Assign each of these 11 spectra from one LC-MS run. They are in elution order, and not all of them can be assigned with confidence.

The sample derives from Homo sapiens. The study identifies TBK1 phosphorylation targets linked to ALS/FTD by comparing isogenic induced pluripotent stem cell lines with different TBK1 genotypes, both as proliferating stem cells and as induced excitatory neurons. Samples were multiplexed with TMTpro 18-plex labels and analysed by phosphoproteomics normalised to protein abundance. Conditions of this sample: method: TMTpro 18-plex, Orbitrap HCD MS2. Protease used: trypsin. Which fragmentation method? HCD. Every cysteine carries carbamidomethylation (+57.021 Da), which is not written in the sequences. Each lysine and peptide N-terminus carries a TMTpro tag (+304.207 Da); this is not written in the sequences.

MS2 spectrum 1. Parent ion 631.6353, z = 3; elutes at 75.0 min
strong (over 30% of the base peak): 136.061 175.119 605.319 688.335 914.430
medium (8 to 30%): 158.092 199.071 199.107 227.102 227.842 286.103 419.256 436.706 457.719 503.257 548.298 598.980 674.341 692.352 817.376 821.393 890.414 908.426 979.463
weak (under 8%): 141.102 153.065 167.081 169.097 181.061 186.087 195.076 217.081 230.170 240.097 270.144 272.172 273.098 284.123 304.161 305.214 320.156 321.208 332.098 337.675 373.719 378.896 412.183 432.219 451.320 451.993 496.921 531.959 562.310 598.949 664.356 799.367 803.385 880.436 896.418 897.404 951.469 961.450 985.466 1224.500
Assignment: NEGSESAPEGQAQQ[+0.9840]R
Conf.: fairly confident
Error: +0.4 ppm; Cleavages seen: 13 of 14; Precursor neutral mass: 1891.884 Da; Order taken from the database: G10-Q11
Annotated peaks: y8 (914.430), y6 (688.335), b3 (605.319), y1 (175.119), b4 (692.352), b6-H2O (890.414), y8^2 (457.719), b1 (419.256), y7 (817.376), b2 (548.298), internal SE-H2O (199.071), internal PE-CO (199.107), b4-H2O (674.341), b6 (908.426), internal PE (227.102), b5 (821.393), b7 (979.463), y4 (503.257), y1-NH3 (158.092), y8-NH3 (897.404), b7-H2O (961.450), y3 (432.219), internal AP-CO (141.102), internal GQ (186.087), y9 (985.466), internal PEG (284.123), y2 (304.161), y7-H2O (799.367), internal PEGQ (412.183), internal AP (169.097), internal SE (217.081), cleaved tag (305.214), b5-H2O (803.385), a4 (664.356), y8-H2O (896.418), a7 (951.469), a6 (880.436)

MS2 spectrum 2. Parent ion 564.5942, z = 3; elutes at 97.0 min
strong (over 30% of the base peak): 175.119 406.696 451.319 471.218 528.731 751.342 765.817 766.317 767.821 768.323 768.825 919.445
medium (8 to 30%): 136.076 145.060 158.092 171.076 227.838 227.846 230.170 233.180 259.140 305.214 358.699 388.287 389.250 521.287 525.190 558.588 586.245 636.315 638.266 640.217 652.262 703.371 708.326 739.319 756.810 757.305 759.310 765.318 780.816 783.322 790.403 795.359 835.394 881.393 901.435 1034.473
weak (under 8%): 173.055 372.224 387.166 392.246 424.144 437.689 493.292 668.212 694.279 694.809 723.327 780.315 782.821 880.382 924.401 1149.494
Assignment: SEDDESGAGELTR with a sodium ion in place of a proton (+21.982 Da) (unlocalised)
Conf.: fairly confident
Precursor neutral mass: 1690.761 Da
Annotated peaks: y1 (175.119), y10^2 (528.731), y9^2 (471.218), b4 (751.342), b3 (636.315), y8 (790.403), y3 (389.250), y1-NH3 (158.092), y11^2 (586.245), cleaved tag (305.214), b2 (521.287), p-H2O^3 (558.588), y2-NH3 (259.140), y7 (703.371), b1 (392.246), a2 (493.292), y3-NH3 (372.224), y9-NH3 (924.401)

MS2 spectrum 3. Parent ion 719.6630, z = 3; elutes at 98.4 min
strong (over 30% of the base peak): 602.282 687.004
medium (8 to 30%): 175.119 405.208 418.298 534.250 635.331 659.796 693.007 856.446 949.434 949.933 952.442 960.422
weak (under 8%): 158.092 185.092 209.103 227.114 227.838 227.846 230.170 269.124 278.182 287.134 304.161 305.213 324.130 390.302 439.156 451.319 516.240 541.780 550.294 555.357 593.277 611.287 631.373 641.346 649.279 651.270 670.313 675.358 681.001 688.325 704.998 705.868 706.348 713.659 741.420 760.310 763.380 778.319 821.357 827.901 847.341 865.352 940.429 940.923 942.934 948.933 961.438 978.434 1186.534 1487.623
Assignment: LHADDSRIS[+79.9663]EDETER
Conf.: leaning
Other possibilities: LHADDS[+79.9663]RISEDETER, doubtful
Too few site-determining ions to place the modification firmly.
Precursor neutral mass: 2155.967 Da
Annotated peaks (best match): p-H3PO4^3 (687.004), y10-H3PO4^2 (602.282), y1 (175.119), b5 (856.446), y4 (534.250), b1 (418.298), y11-H3PO4^2 (659.796), y8-H3PO4 (960.422), y3 (405.208), y10^2 (651.270), b4 (741.420), y7-H3PO4 (847.341), cleaved tag (305.213), y14-H3PO4^2 (821.357), b11-H3PO4^2 (763.380), b7^2 (550.294), y6 (778.319), y1-NH3 (158.092), b9-H3PO4^2 (641.346), y2-NH3 (287.134), a1 (390.302), p-H2O^3 (713.659), internal HA (209.103), internal HADD (439.156), b2 (555.357), y5 (649.279), b12-H3PO4^2 (827.901), y4-H2O (516.240), internal HAD (324.130), b2^2 (278.182), b10-H3PO4^2 (705.868), b7-NH3^2 (541.780), y2 (304.161), y6-H2O (760.310)

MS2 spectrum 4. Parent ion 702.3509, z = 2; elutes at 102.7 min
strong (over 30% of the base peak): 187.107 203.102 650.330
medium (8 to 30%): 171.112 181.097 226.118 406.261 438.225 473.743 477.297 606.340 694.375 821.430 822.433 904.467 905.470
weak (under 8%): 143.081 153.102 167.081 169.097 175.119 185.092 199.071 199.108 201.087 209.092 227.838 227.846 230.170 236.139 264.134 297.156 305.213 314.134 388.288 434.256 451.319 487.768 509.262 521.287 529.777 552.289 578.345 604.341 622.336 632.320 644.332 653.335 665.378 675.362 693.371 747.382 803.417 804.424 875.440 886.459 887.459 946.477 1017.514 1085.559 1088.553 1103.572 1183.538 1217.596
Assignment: ESEPQAAAEPA
Conf.: confident
Error: -2.0 ppm; Cleavages seen: 9 of 10; Precursor neutral mass: 1402.687 Da; Cleavage: one end was not made by the enzyme; Order taken from the database: P10-A11
Annotated peaks: b3 (650.330), y2 (187.107), a1 (406.261), b6 (946.477), b9 (1217.596), b1 (434.256), b2 (521.287), b7 (1017.514), b5 (875.440), a3 (622.336), cleaved tag (305.213), b8 (1088.553), internal PQA (297.156), internal SEP (314.134), b4 (747.382), b3-H2O (632.320), y2-H2O (169.097)

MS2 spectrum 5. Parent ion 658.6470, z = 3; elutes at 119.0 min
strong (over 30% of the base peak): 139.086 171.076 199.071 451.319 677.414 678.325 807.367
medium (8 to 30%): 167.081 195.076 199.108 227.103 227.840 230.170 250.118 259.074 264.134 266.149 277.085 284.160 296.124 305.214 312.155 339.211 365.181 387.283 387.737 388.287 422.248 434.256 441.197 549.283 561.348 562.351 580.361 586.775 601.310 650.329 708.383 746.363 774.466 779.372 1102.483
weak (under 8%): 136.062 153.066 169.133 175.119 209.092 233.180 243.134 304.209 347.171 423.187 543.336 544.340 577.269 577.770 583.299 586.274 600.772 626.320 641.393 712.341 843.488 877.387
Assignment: EDEEPES[+79.9663]PPEK
Conf.: confident
Error: +1.4 ppm; Cleavages seen: 8 of 10; Precursor neutral mass: 1972.919 Da; Cleavage: one end was not made by the enzyme; Order taken from the database: P5-S7
Annotated peaks: b4 (807.367), y3 (677.414), b3 (678.325), y1 (451.319), b2 (549.283), a4 (779.372), y2 (580.361), y4^2 (387.737), cleaved tag (305.214), y5-H3PO4^2 (422.248), y2-H2O (562.351), y3^2 (339.211), a3 (650.329), b7-H3PO4 (1102.483), b1 (434.256), y4 (774.466), y5-H3PO4 (843.488)

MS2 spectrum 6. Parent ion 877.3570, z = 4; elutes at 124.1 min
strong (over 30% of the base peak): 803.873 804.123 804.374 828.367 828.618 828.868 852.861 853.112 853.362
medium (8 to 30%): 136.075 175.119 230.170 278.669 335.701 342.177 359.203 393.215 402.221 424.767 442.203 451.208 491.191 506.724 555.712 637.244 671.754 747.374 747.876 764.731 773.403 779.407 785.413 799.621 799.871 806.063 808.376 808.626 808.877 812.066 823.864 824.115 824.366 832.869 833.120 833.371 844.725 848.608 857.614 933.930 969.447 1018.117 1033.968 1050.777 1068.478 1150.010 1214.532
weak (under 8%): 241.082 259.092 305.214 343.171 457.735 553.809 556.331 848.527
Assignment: GRS[+79.9663]T[+79.9663]DEYS[+79.9663]EADEEEEEEEGKPSR
Conf.: confident
Error: +0.2 ppm; Cleavages seen: 12 of 22; Precursor neutral mass: 3505.399 Da; Order taken from the database: G1-S3, T4-D5, D11-E13, G19-K20, P21-S22
Annotated peaks: p-H3PO4^4 iso1 (853.112), p-H3PO4^4 iso2 (853.362), p-H3PO4^4 (852.861), y1 (175.119), y3 (359.203), b5^2 (491.191), b5-H3PO4^2 (442.203), b6^2 (555.712), y16-H3PO4^2 (1068.478), y17-H3PO4^2 (1150.010), y14^2 (969.447), immonium Y (136.075), y10^2 iso1 (747.876), y10^2 (747.374), b6-H3PO4^2 (506.724), y18-H3PO4^2 (1214.532), y13^2 (933.930), b7^2 (637.244), y5^2 (424.767), y15^2 (1033.968), y3-NH3 (342.177), b8-H3PO4^2 (671.754), b3^2 (343.171), y5 (848.527), cleaved tag (305.214), y7^2 (553.809)

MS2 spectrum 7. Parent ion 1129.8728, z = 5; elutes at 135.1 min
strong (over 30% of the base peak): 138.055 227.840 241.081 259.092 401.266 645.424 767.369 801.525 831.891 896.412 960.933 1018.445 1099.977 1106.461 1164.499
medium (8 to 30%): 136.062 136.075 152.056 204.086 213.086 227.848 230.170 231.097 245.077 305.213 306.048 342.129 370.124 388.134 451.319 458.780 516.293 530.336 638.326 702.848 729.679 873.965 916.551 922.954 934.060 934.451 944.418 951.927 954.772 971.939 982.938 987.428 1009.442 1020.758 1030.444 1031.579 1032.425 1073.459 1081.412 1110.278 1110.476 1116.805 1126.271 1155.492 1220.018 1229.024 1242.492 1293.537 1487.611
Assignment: RS[+79.9663]AAGS[+79.9663]EKEEEPEDEEEEEEEEEYDEEEEEEDDDRPPK selected as M+2
Conf.: confident
Cleavages seen: 18 of 37; Precursor neutral mass: 5644.328 Da (M+2 peak); Order taken from the database: R1-E11, P12-E18, E31-D32
Annotated peaks: y14^2 (1018.445), y15^2 (1099.977), y13^2 (960.933), internal EE-H2O (241.081), y11^2 (831.891), internal EE (259.092), y3 (645.424), y12^2 (896.412), y10^2 (767.369), y4^2 (401.266), y16^2 (1164.499), y4 (801.525), y17^2 (1229.024), internal EEE-H2O (370.124), b11-H3PO4^2 (922.954), immonium Y (136.075), b11^2 (971.939), y18^2 (1293.537), cleaved tag (305.213), internal PED (342.129), internal EEE (388.134), y8^2 (638.326), y16-H2O^2 (1155.492), internal EE-CO (231.097), y1 (451.319), y9^2 (702.848), y5 (916.551), internal ED (245.077), y6^2 (516.293), b2-H3PO4 (530.336), y14-H2O^2 (1009.442), y6 (1031.579), y17-H2O^2 (1220.018), y5^2 (458.780), b18^3 (934.060), y13-H2O^2 (951.927)

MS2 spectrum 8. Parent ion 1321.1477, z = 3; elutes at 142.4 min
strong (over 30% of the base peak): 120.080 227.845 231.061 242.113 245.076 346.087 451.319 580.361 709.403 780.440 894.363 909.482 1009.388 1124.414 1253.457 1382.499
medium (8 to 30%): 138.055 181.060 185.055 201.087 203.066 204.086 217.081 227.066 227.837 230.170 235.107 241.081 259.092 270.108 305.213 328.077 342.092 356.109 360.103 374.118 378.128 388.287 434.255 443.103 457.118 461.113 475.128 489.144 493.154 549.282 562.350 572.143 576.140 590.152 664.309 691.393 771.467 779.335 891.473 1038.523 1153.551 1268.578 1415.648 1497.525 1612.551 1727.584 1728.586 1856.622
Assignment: EDDDDDDEEDDDEDDDDDDFDDEEAEEK
Conf.: confident
Error: -0.7 ppm; Cleavages seen: 22 of 27; Precursor neutral mass: 3960.421 Da; Cleavage: one end was not made by the enzyme; Order taken from the database: none
Annotated peaks: y1 (451.319), y2 (580.361), y4 (780.440), y3 (709.403), internal DD (231.061), b7 (1124.414), internal DE (245.076), immonium F (120.080), b8 (1253.457), y5 (909.482), b6 (1009.388), b5 (894.363), b9 (1382.499), internal DDD (346.087), b3 (664.309), b2 (549.282), y8 (1268.578), internal DDE (360.103), b4 (779.335), cleaved tag (305.213), b1 (434.255), internal DE-CO (217.081), y7 (1153.551), internal DDDD (461.113), internal DD-CO (203.066), b10 (1497.525), internal EE (259.092), internal DDE-H2O (342.092), internal EE-H2O (241.081), y2-H2O (562.350), b11 (1612.551), internal DE-H2O (227.066), y6 (1038.523), y3-H2O (691.393), internal DDDE (475.128), b12 iso1 (1728.586), internal DEE-H2O (356.109), y5-H2O (891.473), internal DEE (374.118), y9 (1415.648), internal DDF (378.128), b12 (1727.584), internal DDEE (489.144), b13 (1856.622), internal DDDF (493.154), internal EA (201.087)

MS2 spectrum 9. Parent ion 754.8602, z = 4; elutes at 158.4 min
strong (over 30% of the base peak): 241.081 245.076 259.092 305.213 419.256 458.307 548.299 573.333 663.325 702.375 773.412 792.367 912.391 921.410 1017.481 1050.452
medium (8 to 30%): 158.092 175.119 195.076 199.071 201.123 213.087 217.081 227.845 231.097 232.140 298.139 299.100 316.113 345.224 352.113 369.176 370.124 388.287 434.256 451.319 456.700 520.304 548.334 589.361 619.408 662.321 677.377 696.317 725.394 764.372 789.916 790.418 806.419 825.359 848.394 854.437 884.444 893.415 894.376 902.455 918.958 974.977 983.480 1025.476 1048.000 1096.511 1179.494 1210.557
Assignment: NEDEEEEEEEKDEAEDLLGR selected as M+1
Conf.: confident
Cleavages seen: 19 of 19; Precursor neutral mass: 3015.412 Da (M+1 peak); Order taken from the database: none
Annotated peaks: b3 (663.325), b4 (792.367), b5 (921.410), internal EE-H2O (241.081), internal EE (259.092), y7 (773.412), y4 (458.307), b2 (548.299), b6 (1050.452), y9 (1017.481), internal ED (245.076), y5 (573.333), y6 (702.375), b1 (419.256), cleaved tag (305.213), y8 (902.455), y11^2 iso1 (790.418), y13^2 (918.958), y2 (232.140), y10^2 (725.394), y12^2 (854.437), y11^2 (789.916), y14^2 (983.480), b7 (1179.494), internal EE-CO (231.097), y1 (175.119), internal EKD (677.377), y3 (345.224), internal DEA (316.113), a4 (764.372), internal ED-CO (217.081), internal EEKD (806.419), a5 (893.415), internal KD (548.334), a2 (520.304), y15^2 (1048.000), y8-H2O (884.444), y1-NH3 (158.092)

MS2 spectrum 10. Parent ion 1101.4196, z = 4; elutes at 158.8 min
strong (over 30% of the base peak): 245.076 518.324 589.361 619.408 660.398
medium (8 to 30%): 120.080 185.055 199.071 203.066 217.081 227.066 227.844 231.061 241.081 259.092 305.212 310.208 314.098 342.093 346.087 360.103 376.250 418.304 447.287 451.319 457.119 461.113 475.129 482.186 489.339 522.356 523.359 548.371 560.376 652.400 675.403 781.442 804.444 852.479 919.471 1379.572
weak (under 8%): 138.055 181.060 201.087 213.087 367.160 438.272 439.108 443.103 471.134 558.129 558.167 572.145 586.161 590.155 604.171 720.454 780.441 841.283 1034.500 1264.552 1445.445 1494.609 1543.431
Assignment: LAADEDDDDDDEEDDDEDDDDDDFDDEEAEEKA
Conf.: fairly confident
Error: +0.6 ppm; Cleavages seen: 12 of 32; Precursor neutral mass: 4401.649 Da; Cleavage: one end was not made by the enzyme; Order taken from the database: E12-A29, K32-A33
Annotated peaks: b4 (675.403), b3 (560.376), y2 (522.356), b2 (489.339), immonium F (120.080), b5 (804.444), b1 (418.304), b6 (919.471), b10 (1379.572), y4 (780.441), b7 (1034.500), b9 (1264.552), b11 (1494.609)

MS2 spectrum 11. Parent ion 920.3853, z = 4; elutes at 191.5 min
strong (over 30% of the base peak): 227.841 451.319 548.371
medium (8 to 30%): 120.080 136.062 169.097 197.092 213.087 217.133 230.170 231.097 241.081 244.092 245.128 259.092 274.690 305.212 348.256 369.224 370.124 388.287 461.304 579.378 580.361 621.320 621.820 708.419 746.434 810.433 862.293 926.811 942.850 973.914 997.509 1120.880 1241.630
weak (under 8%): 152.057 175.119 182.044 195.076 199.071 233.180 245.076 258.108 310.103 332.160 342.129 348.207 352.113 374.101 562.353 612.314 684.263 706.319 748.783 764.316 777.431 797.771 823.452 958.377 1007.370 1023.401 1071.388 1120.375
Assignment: RSS[+79.9663]TS[+79.9663]GDT[+79.9663]EEEEEEEVVPFSSDEQK
Conf.: doubtful
Other possibilities: RS[+79.9663]STS[+79.9663]GDT[+79.9663]EEEEEEEVVPFSSDEQK, doubtful; RSST[+79.9663]S[+79.9663]GDT[+79.9663]EEEEEEEVVPFSSDEQK, doubtful; RS[+79.9663]S[+79.9663]TSGDT[+79.9663]EEEEEEEVVPFSSDEQK, doubtful
Too few site-determining ions to place the modification firmly.
Precursor neutral mass: 3677.512 Da
Annotated peaks (best match): y1 (451.319), y8 (1241.630), immonium F (120.080), y8^2 iso1 (621.820), y2 (579.378), cleaved tag (305.212), y8^2 (621.320), y6 (997.509), b15^2 iso1 (1120.880), y3 (708.419), b11^2 (862.293), b12^2 (926.811), b15-H3PO4^2 (1071.388), y2-NH3 (562.353), b10^2 (797.771), b10-H3PO4^2 (748.783), internal PFS (332.160), y8-H2O^2 (612.314), b9-H3PO4^2 (684.263), y4 (823.452), b15^2 (1120.375)